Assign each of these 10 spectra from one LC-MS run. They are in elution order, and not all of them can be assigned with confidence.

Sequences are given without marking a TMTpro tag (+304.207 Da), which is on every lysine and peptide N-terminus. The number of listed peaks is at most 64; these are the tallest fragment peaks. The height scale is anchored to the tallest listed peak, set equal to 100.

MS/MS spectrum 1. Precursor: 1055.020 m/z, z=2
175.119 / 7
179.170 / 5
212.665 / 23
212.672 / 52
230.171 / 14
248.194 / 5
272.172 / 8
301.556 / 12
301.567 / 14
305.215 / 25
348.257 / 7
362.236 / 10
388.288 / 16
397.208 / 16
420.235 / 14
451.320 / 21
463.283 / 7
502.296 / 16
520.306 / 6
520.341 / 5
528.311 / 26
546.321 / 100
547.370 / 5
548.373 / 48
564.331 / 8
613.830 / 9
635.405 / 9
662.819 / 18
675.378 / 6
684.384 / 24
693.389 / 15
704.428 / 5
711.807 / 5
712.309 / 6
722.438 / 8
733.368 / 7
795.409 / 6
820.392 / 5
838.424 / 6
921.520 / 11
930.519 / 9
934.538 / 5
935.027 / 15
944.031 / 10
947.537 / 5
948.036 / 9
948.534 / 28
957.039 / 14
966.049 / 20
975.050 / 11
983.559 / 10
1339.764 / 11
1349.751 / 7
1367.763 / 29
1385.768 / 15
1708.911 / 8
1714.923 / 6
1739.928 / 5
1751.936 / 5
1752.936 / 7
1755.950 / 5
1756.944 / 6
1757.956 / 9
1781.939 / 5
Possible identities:
* GTT(ph)PPRS(ph)PESSPK: fairly high
PTMs: phosphorylation on T3 and phosphorylation on S7
Assigned peaks: 546.321 is b3-H3PO4+, 548.373 is y2+, 1367.763 is y10-H3PO4+, 948.534 is y6+, 305.215 is cleaved tag, 684.384 is y10-H3PO4++, 451.320 is y1+, 362.236 is b1+, 635.405 is y3+, 930.519 is y6-H2O+, 722.438 is y4+, 733.368 is y10++, 463.283 is b2+, 704.428 is y4-H2O+, 820.392 is b5-H2O+

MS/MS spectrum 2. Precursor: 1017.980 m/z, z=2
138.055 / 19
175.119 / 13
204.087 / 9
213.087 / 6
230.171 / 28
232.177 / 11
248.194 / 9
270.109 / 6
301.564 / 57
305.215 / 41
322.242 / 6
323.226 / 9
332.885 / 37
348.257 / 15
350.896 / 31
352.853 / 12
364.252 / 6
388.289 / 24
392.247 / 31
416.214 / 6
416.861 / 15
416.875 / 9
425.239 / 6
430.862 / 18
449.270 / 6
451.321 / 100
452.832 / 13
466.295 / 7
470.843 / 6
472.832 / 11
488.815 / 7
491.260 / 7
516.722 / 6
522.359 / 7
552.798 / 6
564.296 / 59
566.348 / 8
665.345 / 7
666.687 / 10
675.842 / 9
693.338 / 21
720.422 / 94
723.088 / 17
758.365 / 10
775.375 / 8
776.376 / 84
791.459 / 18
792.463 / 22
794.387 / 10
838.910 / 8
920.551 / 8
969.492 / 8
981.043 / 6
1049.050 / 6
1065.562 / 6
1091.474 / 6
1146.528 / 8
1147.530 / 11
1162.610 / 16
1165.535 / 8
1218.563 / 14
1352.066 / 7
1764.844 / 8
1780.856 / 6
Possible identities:
* SGDETPGS(ph)EAPGDK: medium
* SGDET(ph)PGSEAPGDK: very low
The doubt is over which residue is modified.
Assigned peaks (top candidate): 451.321 is y1+, 720.422 is y4+, 776.376 is b5-H2O+, 564.296 is b3+, 305.215 is cleaved tag, 392.247 is b1+, 693.338 is b4+, 791.459 is y5+, 794.387 is b5+, 1146.528 is b9-H3PO4+, 566.348 is y2+, 665.345 is a4+, 449.270 is b2+, 270.109 is internal-PGD, 364.252 is a1+

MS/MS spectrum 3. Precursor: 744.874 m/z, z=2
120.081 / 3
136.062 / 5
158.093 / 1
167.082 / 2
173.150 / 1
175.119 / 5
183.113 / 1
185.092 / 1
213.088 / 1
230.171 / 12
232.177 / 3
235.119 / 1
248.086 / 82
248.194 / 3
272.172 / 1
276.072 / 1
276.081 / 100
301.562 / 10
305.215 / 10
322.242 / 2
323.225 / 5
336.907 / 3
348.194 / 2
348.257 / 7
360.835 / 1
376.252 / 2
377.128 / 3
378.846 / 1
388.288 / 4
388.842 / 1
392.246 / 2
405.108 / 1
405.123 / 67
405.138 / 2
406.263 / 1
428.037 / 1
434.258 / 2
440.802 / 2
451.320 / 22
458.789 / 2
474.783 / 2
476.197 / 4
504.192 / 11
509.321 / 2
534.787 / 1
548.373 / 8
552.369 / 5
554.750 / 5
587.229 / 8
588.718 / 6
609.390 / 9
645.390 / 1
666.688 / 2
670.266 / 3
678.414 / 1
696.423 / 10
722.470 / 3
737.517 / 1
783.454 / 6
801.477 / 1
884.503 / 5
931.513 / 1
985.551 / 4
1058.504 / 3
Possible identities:
* SM(ox)S(ph)SSGTK: fairly high
PTMs: oxidation on M2 and phosphorylation on S3
Assigned peaks: 451.320 is y1+, 305.215 is cleaved tag, 696.423 is y4+, 609.390 is y3+, 783.454 is y5+, 552.369 is y2+, 392.246 is b1+, 678.414 is y4-H2O+

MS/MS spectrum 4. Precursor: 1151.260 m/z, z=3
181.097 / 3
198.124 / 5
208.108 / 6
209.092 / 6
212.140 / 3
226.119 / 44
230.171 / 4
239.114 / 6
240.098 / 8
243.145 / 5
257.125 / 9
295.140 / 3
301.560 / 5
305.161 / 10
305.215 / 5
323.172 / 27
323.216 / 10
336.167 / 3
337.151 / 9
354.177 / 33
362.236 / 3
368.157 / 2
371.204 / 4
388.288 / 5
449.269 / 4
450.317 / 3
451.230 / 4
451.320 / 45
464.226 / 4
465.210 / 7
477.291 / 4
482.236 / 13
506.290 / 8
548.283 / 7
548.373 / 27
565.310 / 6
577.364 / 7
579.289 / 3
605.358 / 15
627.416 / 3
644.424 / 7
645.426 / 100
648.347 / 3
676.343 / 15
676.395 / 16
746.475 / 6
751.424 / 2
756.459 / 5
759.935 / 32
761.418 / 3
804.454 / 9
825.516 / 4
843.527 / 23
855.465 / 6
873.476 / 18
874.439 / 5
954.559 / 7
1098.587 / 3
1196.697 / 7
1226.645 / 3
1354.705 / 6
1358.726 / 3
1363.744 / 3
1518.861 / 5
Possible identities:
* GSGVAQS(ph)PQQQPQQQPPQPQQPTPPK: high
PTMs: phosphorylation on S7
Assigned peaks: 645.426 is y3+, 451.320 is y1+, 226.119 is internal-PQ, 354.177 is internal-PQQ, 759.935 is y11++, 548.373 is y2+, 323.172 is internal-QPP, 843.527 is y5+, 873.476 is b7-H3PO4+, 676.395 is b5+, 676.343 is internal-PQQQPP, 605.358 is b4+, 482.236 is internal-PQQQ, 323.216 is y3++, 804.454 is b6+, 257.125 is internal-QQ, 506.290 is b3+, 548.283 is internal-PPQPQ, 1196.697 is y8+, 954.559 is y6-NH3+, 577.364 is a4+, 1354.705 is b11-H3PO4+, 746.475 is y4+, 305.215 is cleaved tag, 1518.861 is y11+, 198.124 is internal-PQ-CO, 451.230 is internal-QQPP, 825.516 is y5-H2O+, 477.291 is y6-H2O++, 449.269 is b2+, 1098.587 is b9-H3PO4+, 579.289 is internal-PQQQP, 627.416 is y3-H2O+, 1226.645 is b10-H3PO4+, 362.236 is b1+, 751.424 is y11-NH3++

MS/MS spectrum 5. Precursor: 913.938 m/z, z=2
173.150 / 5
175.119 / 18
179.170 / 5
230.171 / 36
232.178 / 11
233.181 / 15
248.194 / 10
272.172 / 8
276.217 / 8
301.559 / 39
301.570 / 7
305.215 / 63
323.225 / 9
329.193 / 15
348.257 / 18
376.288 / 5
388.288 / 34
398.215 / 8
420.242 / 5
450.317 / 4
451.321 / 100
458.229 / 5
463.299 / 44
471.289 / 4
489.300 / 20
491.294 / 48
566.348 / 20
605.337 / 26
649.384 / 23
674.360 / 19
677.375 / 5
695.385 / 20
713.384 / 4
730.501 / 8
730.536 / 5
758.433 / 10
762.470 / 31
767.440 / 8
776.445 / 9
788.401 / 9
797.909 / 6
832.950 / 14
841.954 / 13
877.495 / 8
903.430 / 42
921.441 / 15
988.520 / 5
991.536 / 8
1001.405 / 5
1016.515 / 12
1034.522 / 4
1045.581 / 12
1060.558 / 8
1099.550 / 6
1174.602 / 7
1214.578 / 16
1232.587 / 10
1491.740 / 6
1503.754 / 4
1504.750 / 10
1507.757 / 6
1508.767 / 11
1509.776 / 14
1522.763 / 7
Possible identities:
* WNS(ph)NDLM(ox)DK: high
PTMs: phosphorylation on S3 and oxidation on M7
Assigned peaks: 451.321 is y1+, 305.215 is cleaved tag, 491.294 is b1+, 463.299 is a1+, 903.430 is b5-H3PO4+, 762.470 is y4-CH4SO+, 605.337 is b2+, 649.384 is y3-CH4SO+, 566.348 is y2+, 674.360 is b3-H3PO4+, 1016.515 is b6-H3PO4+, 788.401 is b4-H3PO4+, 991.536 is y6-CH4SO+, 877.495 is y5-CH4SO+, 1001.405 is b5+, 713.384 is y3+

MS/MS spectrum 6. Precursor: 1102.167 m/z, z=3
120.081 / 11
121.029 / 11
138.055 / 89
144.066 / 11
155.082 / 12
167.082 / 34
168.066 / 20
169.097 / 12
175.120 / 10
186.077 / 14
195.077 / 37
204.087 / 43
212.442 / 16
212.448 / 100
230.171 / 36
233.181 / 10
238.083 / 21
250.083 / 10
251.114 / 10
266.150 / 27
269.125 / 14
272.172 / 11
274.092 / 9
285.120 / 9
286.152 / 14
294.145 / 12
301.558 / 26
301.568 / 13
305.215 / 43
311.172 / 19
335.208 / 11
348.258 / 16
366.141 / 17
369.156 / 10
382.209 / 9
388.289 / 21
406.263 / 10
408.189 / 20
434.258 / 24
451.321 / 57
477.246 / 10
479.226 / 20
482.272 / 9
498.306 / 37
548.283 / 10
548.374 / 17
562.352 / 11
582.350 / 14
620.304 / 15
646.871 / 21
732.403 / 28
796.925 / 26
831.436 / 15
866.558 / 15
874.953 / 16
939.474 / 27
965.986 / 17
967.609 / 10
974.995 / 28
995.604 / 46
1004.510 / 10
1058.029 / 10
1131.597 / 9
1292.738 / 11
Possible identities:
* EKEPAEGNES(ph)SEAPS(ph)PVNAM(ox)NSFV: low
* EKEPAEGNES(ph)SEAPSPVNAM(ox)NS(ph)FV: very low
* EKEPAEGNESS(ph)EAPS(ph)PVNAM(ox)NSFV: very low
The doubt is over which residue is modified.
Assigned peaks (top candidate): 995.604 is b3+, 305.215 is cleaved tag, 498.306 is b3++, 974.995 is b13-H3PO4++, 732.403 is b8++, 939.474 is b12-H3PO4++, 796.925 is b9++, 434.258 is b1+, 646.871 is b6++, 311.172 is internal-PVN, 874.953 is b11-H3PO4++, 866.558 is b2+, 831.436 is b10-H3PO4++, 620.304 is y6-CH4SO+, 582.350 is b5++, 1292.738 is b6+, 120.081 is immonium F, 406.263 is a1+, 967.609 is a3+, 382.209 is internal-PVNA

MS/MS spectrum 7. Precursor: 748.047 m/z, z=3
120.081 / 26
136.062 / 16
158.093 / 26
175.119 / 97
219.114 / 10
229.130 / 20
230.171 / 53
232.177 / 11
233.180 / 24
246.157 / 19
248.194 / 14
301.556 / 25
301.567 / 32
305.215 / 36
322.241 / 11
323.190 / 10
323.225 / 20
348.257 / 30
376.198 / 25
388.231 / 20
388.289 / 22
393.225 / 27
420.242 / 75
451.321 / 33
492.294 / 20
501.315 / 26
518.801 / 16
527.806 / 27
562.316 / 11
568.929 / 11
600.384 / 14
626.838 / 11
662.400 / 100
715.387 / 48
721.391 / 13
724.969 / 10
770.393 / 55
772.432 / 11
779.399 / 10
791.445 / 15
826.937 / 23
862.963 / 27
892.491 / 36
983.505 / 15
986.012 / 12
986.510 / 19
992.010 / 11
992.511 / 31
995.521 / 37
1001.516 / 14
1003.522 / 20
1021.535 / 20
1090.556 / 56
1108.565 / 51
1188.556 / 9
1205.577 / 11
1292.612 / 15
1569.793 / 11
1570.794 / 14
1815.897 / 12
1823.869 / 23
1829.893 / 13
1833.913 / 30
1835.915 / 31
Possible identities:
* DKSDS(ph)ETEGLVFAR: medium
* DKS(ph)DSETEGLVFAR: very low
The doubt is over which residue is modified.
Assigned peaks (top candidate): 662.400 is y6+, 175.119 is y1+, 420.242 is b1+, 1090.556 is y10-H3PO4+, 770.393 is b9-H3PO4++, 715.387 is prec-H3PO4+++, 892.491 is y8+, 305.215 is cleaved tag, 862.963 is y13-H3PO4++, 527.806 is b4++, 393.225 is y3+, 158.093 is y1-NH3+, 120.081 is immonium F, 376.198 is y3-NH3+, 826.937 is b10-H3PO4++, 1003.522 is y9-H2O+, 492.294 is y4+, 229.130 is y2-NH3+, 1021.535 is y9+, 246.157 is y2+, 518.801 is b4-H2O++, 791.445 is y7+, 1292.612 is y12-H3PO4+, 562.316 is b5-H3PO4++, 626.838 is b6-H3PO4++, 1205.577 is y11-H3PO4+, 323.190 is y6-NH3++, 219.114 is internal-FA

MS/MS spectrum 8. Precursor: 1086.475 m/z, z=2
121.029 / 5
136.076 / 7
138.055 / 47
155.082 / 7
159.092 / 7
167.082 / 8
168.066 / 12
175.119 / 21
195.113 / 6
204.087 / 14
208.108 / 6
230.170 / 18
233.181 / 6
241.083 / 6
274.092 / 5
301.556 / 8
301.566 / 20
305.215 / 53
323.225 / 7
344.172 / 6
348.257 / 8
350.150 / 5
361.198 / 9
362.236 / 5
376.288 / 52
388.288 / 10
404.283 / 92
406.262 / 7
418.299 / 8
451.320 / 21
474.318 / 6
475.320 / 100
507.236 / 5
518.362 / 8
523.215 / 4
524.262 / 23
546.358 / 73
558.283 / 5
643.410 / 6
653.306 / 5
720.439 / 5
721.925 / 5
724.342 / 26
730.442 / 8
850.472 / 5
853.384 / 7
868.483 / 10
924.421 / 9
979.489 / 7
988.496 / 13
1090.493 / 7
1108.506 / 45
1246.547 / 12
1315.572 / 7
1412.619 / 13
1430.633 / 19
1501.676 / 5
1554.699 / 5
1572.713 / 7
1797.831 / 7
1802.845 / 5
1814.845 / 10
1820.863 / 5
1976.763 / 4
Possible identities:
* VAAPSS(ph)S(ph)PSAEAEYWR: fairly high
* VAAPS(ph)SS(ph)PSAEAEYWR: very low
The doubt is over which residue is modified.
PTMs: phosphorylation on S6 and phosphorylation on S7
Assigned peaks (top candidate): 475.320 is b2+, 404.283 is b1+, 546.358 is b3+, 305.215 is cleaved tag, 376.288 is a1+, 1108.506 is y9+, 724.342 is y5+, 524.262 is y3+, 175.119 is y1+, 361.198 is y2+, 924.421 is y7+, 518.362 is a3+, 730.442 is b5+, 1090.493 is y9-H2O+, 853.384 is y6+, 159.092 is immonium W, 136.076 is immonium Y, 344.172 is y2-NH3+, 643.410 is b4+, 507.236 is y3-NH3+, 350.150 is internal-YW, 653.306 is y4+

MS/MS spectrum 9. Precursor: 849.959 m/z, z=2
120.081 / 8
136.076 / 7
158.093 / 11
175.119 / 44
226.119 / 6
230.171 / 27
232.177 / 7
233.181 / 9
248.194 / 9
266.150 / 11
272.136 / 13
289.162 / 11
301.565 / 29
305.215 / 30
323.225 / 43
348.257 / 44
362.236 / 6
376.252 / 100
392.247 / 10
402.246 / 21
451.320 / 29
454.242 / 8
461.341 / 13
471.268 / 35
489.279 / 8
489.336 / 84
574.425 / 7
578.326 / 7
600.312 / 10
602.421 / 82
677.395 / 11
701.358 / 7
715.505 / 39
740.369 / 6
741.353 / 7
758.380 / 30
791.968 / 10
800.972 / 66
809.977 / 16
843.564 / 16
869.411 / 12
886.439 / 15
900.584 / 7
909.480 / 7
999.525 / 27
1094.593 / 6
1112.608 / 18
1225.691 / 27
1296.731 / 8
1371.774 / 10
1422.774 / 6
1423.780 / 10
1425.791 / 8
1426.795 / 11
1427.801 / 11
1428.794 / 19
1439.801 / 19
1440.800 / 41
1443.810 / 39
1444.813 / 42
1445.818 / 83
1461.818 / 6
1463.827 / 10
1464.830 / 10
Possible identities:
* ALLLQGTES(ph)LNR: medium
* ALLLQGT(ph)ESLNR: very low
The doubt is over which residue is modified.
Assigned peaks (top candidate): 376.252 is b1+, 489.336 is b2+, 602.421 is b3+, 800.972 is prec-H3PO4++, 175.119 is y1+, 348.257 is a1+, 715.505 is b4+, 471.268 is y4-H3PO4+, 758.380 is y7-H3PO4+, 305.215 is cleaved tag, 999.525 is y9-H3PO4+, 1225.691 is y11-H3PO4+, 402.246 is y3+, 1112.608 is y10-H3PO4+, 843.564 is b5+, 886.439 is y8-H3PO4+, 461.341 is a2+, 272.136 is y2-NH3+, 289.162 is y2+, 158.093 is y1-NH3+, 600.312 is y5-H3PO4+, 574.425 is a3+, 900.584 is b6+, 701.358 is y6-H3PO4+

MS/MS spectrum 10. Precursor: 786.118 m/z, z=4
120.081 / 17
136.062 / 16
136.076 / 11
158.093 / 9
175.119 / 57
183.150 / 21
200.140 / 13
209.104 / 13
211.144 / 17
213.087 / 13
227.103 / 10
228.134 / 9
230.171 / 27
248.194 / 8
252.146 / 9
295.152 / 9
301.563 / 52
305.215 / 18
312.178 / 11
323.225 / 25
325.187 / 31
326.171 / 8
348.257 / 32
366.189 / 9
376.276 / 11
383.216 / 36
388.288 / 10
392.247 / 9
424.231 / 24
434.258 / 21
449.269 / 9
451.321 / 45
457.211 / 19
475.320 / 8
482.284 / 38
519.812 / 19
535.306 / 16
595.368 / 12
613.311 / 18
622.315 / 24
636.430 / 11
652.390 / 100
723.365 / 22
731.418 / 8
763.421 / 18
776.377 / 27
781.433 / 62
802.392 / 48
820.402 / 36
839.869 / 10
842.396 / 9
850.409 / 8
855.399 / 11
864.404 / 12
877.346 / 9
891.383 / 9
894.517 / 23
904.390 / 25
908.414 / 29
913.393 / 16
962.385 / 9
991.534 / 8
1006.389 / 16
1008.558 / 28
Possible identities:
* ETT(ph)SDPSRT(ph)PEEEPLNLEGLVAHR: very low
* ETTS(ph)DPSRT(ph)PEEEPLNLEGLVAHR: very low
* ETT(ph)SDPS(ph)RTPEEEPLNLEGLVAHR: very low
* ETTS(ph)DPS(ph)RTPEEEPLNLEGLVAHR: very low
The doubt is over which residue is modified.
Assigned peaks (top candidate): 652.390 is y6+, 781.433 is y7+, 175.119 is y1+, 482.284 is y4+, 820.402 is b5-H3PO4+, 383.216 is y3+, 325.187 is internal-PLN, 1008.558 is y9+, 894.517 is y8+, 434.258 is b1+, 305.215 is cleaved tag, 763.421 is y7-H2O+, 913.393 is b13-H3PO4++, 535.306 is b2+, 595.368 is y5+, 312.178 is y2+, 295.152 is y2-NH3+, 366.189 is y3-NH3+, 158.093 is y1-NH3+, 962.385 is b13++, 991.534 is y9-NH3+

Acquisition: Taxonomy: Mus musculus. Sample conditions: material: brain. The protein sample was treated with trypsin for digestion. Fragmentation by HCD; spectra measured on Q Exactive HF.